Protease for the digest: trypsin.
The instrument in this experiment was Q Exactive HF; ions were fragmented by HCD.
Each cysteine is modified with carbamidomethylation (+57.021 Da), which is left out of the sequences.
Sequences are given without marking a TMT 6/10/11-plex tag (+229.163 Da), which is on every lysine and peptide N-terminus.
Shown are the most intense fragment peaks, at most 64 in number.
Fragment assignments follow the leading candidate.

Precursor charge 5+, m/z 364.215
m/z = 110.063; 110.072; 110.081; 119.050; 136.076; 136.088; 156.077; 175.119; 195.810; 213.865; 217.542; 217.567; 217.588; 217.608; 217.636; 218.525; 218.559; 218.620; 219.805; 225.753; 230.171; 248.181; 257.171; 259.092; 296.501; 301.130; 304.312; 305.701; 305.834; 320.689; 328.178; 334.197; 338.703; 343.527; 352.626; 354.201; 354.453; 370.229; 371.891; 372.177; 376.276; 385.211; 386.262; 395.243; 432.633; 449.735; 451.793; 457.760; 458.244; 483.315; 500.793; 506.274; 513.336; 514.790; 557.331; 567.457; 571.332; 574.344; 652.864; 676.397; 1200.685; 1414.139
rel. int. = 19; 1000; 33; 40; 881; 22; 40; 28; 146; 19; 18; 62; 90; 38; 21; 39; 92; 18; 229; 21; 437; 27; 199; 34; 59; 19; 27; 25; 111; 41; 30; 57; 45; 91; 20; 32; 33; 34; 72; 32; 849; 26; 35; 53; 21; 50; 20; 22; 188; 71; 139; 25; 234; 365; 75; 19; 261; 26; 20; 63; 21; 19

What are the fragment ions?
376.276 y1+ +K | 513.336 y2+ +H | 257.171 y2++ | 676.397 y3+ +Y | 338.703 y3++ | 395.243 y4++ +I | 219.805 b3+++ +RRD | 458.244 b5++ +EE | 305.834 b5+++ | 514.790 b6++ +L | 343.527 b6+++ | 571.332 b7++ +I | 652.864 b8++ +Y | 320.689 b3-NH3++ | 385.211 b4-NH3++ | 449.735 b5-NH3++ | 506.274 b6-NH3++ | 259.092 int EE | 301.130 int YH | 372.177 int EEL | 110.072 imm H | 136.076 imm Y | 230.171 cleaved tag

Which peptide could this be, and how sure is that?
RRDEELIYHK
Probability: 0.99

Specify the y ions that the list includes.
y1, y2, y3 and y4.

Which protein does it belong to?
Endothelin-converting enzyme 1 (Ece1, P42893), residues 316 to 325.